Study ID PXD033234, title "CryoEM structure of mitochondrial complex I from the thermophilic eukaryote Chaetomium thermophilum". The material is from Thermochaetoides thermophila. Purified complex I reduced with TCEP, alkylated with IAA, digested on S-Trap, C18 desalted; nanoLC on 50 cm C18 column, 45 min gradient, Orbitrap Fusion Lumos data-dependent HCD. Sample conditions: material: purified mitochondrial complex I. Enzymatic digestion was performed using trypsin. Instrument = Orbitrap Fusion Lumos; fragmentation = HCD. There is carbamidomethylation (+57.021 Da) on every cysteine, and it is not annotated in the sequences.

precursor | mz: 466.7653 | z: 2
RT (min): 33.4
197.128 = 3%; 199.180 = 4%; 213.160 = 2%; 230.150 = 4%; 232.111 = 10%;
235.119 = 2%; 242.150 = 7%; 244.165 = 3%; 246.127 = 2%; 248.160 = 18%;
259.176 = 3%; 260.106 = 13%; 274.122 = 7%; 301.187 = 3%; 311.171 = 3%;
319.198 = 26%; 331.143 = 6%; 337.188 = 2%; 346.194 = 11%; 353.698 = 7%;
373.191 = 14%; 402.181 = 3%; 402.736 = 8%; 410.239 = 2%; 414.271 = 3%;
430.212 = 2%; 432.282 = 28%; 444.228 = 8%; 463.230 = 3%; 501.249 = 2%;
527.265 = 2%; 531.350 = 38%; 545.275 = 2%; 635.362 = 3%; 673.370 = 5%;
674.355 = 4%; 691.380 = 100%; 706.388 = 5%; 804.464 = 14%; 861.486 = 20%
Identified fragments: 213.16 is internal VL; 230.15 is y2-H2O; 232.11 is internal CV-CO; 242.15 is b3; 246.13 is internal LC-CO; 248.16 is y2; 260.11 is internal CV; 274.12 is internal LC; 301.19 is y3-H2O; 319.20 is y3; 331.14 is internal GLC; 337.19 is y6-H2O(2+); 346.19 is y6(2+); 373.19 is internal LCV; 402.18 is b4; 402.74 is y7(2+); 414.27 is y4-H2O; 430.21 is internal GLCV; 432.28 is y4; 444.23 is internal CVLA; 501.25 is b5; 531.35 is y5; 673.37 is y6-H2O; 674.36 is y6-NH3; 691.38 is y6; 804.46 is y7; 861.49 is y8
Likeliest peptide: AGLCVLATK
Conf.: 99%
Chemical formula: C40H73N11O12S
Theoretical neutral mass: 931.5161 Da
Source protein: Vesicular-fusion protein sec17-like protein (CTHT_0008760, G0S051)
Position in protein: 204-212
Protein's organism: Chaetomium thermophilum
Measured neutral mass: 931.516 Da
Residues the ladder does not order: T8-K9